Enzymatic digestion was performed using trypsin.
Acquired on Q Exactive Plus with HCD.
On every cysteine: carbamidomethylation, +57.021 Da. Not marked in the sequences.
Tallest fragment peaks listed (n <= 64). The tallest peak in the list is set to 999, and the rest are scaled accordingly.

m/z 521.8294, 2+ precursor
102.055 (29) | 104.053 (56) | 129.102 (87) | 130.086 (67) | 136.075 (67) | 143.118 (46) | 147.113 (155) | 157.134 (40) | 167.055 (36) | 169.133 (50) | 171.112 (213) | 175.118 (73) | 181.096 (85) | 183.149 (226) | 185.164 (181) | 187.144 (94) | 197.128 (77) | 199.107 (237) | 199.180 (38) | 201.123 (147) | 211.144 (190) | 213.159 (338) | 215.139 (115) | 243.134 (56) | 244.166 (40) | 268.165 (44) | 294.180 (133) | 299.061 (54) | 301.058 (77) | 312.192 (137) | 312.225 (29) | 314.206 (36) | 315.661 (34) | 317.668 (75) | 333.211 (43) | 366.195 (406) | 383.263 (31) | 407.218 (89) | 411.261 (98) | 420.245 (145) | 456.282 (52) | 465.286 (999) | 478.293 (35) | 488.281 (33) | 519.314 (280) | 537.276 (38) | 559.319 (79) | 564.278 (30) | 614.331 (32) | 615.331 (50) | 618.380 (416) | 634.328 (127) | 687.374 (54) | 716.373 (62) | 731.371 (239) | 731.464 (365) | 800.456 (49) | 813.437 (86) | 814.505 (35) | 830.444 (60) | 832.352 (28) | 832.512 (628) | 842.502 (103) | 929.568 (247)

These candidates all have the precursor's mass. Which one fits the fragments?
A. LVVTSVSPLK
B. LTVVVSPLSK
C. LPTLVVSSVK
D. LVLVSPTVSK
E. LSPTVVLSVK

C = LPTLVVSSVK. Totals of matched b and y ions: 5 for A, 5 for B, 11 for C, 5 for D and 5 for E.

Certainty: near certain
Ions assigned: y1-18 (129.102), y1-17 (130.086), y1 (147.113), int(PT-28) (171.112), int(PT-18) (181.096), a2 (183.149), int(LV-28) (185.164), int(TL-28) (187.144), int(TL-18) (197.128), int(PT) (199.107), b2 (211.144), int(LV) (213.159), int(TL) (215.139), b3-18 (294.180), b3 (312.192), int(TLV) (314.206), y3 (333.211), int(PTLV) (411.261), y4 (420.245), y9-18^2 (456.282), y9^2 (465.286), y5 (519.314), y6 (618.380), y7 (731.464), y8-18 (814.505), y8 (832.512), y9 (929.568)